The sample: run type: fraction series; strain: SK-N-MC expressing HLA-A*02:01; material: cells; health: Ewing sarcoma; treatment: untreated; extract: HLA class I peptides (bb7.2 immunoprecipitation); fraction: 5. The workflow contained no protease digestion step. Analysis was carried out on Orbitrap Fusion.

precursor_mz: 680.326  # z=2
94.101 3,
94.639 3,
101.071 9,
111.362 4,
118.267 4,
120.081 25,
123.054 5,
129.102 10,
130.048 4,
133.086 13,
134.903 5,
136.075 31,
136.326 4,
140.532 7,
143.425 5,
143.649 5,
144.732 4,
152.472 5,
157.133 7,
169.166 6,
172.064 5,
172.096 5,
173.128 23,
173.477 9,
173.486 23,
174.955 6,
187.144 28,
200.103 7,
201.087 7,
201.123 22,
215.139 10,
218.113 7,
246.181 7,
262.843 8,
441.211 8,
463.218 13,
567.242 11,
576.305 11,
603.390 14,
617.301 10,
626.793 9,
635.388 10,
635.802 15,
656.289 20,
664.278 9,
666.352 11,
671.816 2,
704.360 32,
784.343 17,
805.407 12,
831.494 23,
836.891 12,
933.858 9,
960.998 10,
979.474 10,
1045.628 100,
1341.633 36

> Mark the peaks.
y2 +QA 218.113
y6 656.289
y7 +Q 784.343
b2 +SL 201.123
b4 +FD 463.218
b5 +L 576.305
b6 +Q 704.360
b7 +T 805.407
b9 +SS 979.474
y2-H2O 200.103
y2-NH3 201.087
a2 173.128
precursor-NH3^2+ 671.816
imm. Q 101.071
imm. F 120.081
imm. Y 136.075

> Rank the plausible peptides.
SLFDLQTSSYQA, confident, 99%

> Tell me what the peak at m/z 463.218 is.
At m/z 463.218: b4, corresponding to the first 4 residues (SLFD), charge 1+.